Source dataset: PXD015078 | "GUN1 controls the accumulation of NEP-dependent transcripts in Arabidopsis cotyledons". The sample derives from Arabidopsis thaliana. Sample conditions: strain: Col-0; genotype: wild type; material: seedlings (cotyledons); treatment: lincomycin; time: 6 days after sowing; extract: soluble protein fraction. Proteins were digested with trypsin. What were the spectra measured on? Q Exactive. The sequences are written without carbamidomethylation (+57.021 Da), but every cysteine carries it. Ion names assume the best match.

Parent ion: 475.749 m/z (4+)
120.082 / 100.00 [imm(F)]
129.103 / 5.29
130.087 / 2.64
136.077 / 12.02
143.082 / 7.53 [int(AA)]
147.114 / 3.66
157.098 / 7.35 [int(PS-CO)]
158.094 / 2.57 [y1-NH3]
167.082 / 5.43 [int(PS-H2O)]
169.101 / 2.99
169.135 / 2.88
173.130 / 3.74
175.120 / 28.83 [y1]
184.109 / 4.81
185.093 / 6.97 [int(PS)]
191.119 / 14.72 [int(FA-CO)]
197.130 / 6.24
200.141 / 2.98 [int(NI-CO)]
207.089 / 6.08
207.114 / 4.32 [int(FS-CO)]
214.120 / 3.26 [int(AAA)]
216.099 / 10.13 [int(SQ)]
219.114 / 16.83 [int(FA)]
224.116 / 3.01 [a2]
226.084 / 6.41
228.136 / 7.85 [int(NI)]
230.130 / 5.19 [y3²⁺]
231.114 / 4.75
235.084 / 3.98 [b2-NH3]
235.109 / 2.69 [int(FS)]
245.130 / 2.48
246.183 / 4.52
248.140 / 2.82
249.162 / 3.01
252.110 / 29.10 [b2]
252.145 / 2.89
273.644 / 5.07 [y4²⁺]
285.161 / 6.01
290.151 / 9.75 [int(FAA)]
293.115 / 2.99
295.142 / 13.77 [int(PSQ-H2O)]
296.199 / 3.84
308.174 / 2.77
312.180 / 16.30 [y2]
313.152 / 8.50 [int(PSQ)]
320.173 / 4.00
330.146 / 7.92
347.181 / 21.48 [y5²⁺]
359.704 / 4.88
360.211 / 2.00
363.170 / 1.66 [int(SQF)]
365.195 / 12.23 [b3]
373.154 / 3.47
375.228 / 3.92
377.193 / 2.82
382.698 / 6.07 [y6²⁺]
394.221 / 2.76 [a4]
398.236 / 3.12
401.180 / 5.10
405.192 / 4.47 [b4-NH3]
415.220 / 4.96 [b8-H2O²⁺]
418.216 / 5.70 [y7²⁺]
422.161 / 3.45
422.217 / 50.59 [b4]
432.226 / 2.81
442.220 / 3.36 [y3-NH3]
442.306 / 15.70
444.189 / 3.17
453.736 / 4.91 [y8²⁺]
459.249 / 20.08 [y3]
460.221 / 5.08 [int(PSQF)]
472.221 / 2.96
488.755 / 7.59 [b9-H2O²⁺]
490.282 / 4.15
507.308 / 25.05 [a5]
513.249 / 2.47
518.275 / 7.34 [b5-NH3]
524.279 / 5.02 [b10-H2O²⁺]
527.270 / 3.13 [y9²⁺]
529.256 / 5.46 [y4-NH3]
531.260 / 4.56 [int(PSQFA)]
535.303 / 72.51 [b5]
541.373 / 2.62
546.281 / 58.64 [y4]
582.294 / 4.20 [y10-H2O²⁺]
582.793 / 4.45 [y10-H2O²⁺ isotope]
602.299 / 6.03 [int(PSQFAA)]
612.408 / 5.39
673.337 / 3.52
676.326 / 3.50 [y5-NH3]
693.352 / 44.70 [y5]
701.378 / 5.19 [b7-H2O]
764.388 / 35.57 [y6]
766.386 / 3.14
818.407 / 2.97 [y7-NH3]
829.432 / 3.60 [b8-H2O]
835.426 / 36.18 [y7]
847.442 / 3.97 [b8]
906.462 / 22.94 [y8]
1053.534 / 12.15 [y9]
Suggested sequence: HNIGLPSQFAAAFSFHR
Est. probability: 99%
Formula: C88H126N26O22; Backbone bonds with an ion: 13 of 16; Neutral mass: 1898.967 Da